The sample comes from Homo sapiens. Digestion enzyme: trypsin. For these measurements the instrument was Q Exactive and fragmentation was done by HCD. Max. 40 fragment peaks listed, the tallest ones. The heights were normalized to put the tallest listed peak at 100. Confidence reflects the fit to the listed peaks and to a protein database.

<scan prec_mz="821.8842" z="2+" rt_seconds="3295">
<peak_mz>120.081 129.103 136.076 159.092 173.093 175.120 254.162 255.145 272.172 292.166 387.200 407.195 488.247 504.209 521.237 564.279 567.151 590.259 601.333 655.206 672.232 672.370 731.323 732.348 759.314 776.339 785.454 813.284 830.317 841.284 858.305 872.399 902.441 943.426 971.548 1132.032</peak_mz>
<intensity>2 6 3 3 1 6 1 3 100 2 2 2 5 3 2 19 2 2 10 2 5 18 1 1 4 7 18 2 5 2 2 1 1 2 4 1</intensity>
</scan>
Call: KYDNC[+47.9847]WLALTDPR (prob. 0.90)
Modifications: trioxidation on C5; From protein: Phosphoenolpyruvate carboxykinase, cytosolic [GTP] (PCK1, P35558); Protein positions: 71-83; Species: Homo sapiens; Order not shown by the fragments: K1-Y2
Assignments: 136.076 [imm Y], 159.092 [imm W], 175.120 [y1], 254.162 [y2-18], 255.145 [y2-17], 272.172 [y2], 292.166 [b2], 387.200 [y3], 407.195 [b3], 488.247 [y4], 504.209 [b4-17], 521.237 [b4], 567.151 [internal DNC[+47.9847]W], 601.333 [y5], 655.206 [b5-17], 672.232 [b5], 672.370 [y6], 785.454 [y7], 830.317 [a6], 841.284 [b6-17], 858.305 [b6]